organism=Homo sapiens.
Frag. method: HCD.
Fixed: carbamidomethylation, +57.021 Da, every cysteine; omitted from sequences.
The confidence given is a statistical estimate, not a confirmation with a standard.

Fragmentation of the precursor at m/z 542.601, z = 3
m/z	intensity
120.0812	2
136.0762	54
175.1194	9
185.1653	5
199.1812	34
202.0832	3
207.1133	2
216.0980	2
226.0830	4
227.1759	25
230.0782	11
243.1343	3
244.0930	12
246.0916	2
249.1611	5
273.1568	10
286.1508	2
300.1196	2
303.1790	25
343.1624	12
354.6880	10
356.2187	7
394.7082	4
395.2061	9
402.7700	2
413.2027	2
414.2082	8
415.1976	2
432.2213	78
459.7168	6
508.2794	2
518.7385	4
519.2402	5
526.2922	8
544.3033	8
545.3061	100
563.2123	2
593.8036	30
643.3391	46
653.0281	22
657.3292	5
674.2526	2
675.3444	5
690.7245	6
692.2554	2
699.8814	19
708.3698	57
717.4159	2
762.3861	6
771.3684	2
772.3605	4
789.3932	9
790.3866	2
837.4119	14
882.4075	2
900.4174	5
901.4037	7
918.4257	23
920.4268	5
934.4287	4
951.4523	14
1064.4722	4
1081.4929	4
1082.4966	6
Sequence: LLESTMNEYIEQR, 0.99
Mods: none
Elemental formula: C69H112N18O25S
Explained intensity: 71%
Backbone bonds with an ion: 10 of 12
Precursor neutral mass: 1624.781 Da
Fragment ions: y4 545.3061, y3 432.2213, y5 708.3698, Imm-Y 136.0762, a2 199.1812, b2 227.1759, y2 303.1790, b8 918.4257, y6 837.4119, y7 951.4523, int. NE 244.0930, y4++ 273.1568, y5++ 354.6880, y1 175.1194, b5 544.3033, y3-H2O 414.2082, b5-H2O 526.2922, b8-NH3 901.4037, b3 356.2187, y8 1082.4966, b6-H2O 657.3292, b6 675.3444, b8-H2O 900.4174, b9 1081.4929, b7-NH3 772.3605, int. NE-H2O 226.0830, y7-NH3 934.4287, b9-NH3 1064.4722, int. LE 243.1343, b7-H2O 771.3684, int. MN 246.0916, y2-NH3 286.1508, y3-NH3 415.1976, int. NE-CO 216.0980